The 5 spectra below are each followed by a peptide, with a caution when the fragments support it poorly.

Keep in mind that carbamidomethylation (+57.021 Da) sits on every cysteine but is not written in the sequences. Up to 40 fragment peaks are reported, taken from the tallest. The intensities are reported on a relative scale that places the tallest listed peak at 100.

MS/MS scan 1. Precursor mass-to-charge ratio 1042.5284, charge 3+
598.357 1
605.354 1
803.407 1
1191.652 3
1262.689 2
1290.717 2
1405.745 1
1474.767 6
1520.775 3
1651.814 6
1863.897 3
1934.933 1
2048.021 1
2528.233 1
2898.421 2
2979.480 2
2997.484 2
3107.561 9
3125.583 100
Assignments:
598.357  b6
605.354  y5
803.407  y15++
1191.652  b12
1262.689  y12
1290.717  b13
1405.745  b14
1474.767  y14
1520.775  b15
1651.814  b16
1863.897  b18
1934.933  b19
2048.021  b20
2528.233  y24
2898.421  y28
2979.480  b29
2997.484  y29
3125.583  parent
Top hit: KVADALTNAVAHVDDMPN[Deamidated]ALSALSDLHAHK
Confidence: 0.90
Modified residues: deamidation on N18 | Calculated monoisotopic mass: 3124.5611 Da | Source protein: Hemoglobin subunit alpha (HBA1, P69905)

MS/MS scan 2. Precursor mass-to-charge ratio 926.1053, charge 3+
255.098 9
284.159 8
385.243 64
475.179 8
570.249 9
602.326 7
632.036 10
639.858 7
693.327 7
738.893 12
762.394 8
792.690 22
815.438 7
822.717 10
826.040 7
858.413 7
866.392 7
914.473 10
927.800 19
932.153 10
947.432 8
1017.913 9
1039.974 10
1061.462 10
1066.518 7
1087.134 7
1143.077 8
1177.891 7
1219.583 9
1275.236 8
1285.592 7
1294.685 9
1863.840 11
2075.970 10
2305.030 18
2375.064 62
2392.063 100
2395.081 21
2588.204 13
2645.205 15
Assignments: no assignments
Top hit: no peptide assigned

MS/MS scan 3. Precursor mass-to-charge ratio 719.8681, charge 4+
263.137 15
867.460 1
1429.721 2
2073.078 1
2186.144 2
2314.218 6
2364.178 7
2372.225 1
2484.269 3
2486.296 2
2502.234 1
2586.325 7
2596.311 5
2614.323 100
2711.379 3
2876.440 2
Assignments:
263.137  y2
867.460  b8
2073.078  b18
2186.144  b19
2314.218  b20
2586.325  a24
2596.311  b24-H2O
2614.323  b24
2711.379  b25
2876.440  parent
Top hit: IHSLSSNKPQRPVFTHENIQGGGEPF
Confidence: 0.60
Not ruled out: other (0.40)

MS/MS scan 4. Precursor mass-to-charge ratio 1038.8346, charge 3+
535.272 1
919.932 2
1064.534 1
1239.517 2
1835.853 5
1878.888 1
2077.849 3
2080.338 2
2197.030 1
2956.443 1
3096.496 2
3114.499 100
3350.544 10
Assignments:
1835.853  y17
2197.030  b21
3114.499  parent
Top hit: SYIEVSHGLGHVPQQN[Deamidated]GFSGTSETANIQR
Confidence: 0.45
Not ruled out: other (0.55)

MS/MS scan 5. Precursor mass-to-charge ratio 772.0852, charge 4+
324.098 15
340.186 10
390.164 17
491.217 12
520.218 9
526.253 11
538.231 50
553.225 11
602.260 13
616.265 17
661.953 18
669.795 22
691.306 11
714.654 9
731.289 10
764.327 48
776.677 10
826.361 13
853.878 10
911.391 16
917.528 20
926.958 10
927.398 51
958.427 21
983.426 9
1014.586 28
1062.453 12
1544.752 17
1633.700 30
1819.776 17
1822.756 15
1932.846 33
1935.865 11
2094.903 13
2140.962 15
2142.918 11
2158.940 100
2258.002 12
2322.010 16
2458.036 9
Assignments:
324.098  b2
340.186  internal-PEL
491.217  internal-TPEY
520.218  b4-H2O
526.253  internal-PELGE
538.231  b4
616.265  internal-PEYPE
764.327  b6
927.398  b7
1633.700  y14
1819.776  y16
1932.846  y17
2158.940  y19
2322.010  y20
Top hit: YCLTPEYPELGEPAHNHHAHN[Deamidated]YYNSA
Confidence: 0.30
Not ruled out: YCLTPEYPELGEPAHNHHAHNYYN[Deamidated]SA (0.30); YCLTPEYPELGEPAHN[Deamidated]HHAHNYYNSA (0.25); other (0.15)
Source protein: Calponin-1 (CNN1, P51911)

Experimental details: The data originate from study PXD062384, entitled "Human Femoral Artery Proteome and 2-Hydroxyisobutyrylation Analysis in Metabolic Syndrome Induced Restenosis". Sample species: Homo sapiens. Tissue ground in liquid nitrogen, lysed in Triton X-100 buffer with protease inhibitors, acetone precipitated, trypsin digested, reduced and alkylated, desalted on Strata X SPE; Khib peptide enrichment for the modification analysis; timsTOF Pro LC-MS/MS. The digest was prepared with trypsin. Instrument: timsTOF Pro. Fragment peaks have been charge-reduced to 1+ wherever their charge could be determined.